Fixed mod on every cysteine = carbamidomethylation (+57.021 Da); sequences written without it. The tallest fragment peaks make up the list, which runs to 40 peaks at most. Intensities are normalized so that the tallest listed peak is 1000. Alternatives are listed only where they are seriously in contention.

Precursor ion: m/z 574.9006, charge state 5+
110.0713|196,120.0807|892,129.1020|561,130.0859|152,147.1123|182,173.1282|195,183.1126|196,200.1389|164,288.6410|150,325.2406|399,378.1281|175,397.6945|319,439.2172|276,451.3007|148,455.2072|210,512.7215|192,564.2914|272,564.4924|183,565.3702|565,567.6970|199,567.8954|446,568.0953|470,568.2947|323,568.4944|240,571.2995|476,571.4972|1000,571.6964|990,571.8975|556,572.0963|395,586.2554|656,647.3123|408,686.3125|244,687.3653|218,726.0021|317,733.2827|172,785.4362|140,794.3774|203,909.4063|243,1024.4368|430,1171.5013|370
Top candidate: QVLKIISSYKHTTSIFDDFAHYEK (confidence 0.90)
PTMs: none
Calculated monoisotopic mass: 2869.4650 Da
Precursor mass error: +0.5 ppm
Intensity explained: 76%
Bond coverage: 10 of 23
Protein match: YTH domain-containing family protein 1 (YTHDF1, Q9BYJ9)
Location: 518-541
Taxon: Homo sapiens
Residues the ladder does not order: Q1-I6, S7-T13, S14-I15, Y22-E23
Fragment assignments:
110.0713|196 imm(H),120.0807|892 imm(F),129.1020|561 y1-H2O,130.0859|152 y1-NH3,147.1123|182 y1,173.1282|195 unknown,183.1126|196 unknown,200.1389|164 a2,288.6410|150 y4++,325.2406|399 unknown,378.1281|175 FDD internal,397.6945|319 y6++,439.2172|276 y3,451.3007|148 b4-H2O,455.2072|210 y7++,512.7215|192 y8++,564.2914|272 unknown,564.4924|183 unknown,565.3702|565 b5-NH3,567.6970|199 unknown,567.8954|446 unknown,568.0953|470 unknown,568.2947|323 unknown,568.4944|240 unknown,571.2995|476 precursor-H2O^5,571.4972|1000 precursor-NH3^5,571.6964|990 precursor-NH3^5 isotope,571.8975|556 precursor-NH3^5 2nd isotope,572.0963|395 precursor-NH3^5 3rd isotope,586.2554|656 y9++,647.3123|408 y5,686.3125|244 y11++,687.3653|218 unknown,726.0021|317 y18+++,733.2827|172 unknown,785.4362|140 b14-NH3++,794.3774|203 y6,909.4063|243 y7,1024.4368|430 y8,1171.5013|370 y9

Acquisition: Organism(s): Homo sapiens. enzyme=trypsin. Precursors were fragmented using HCD.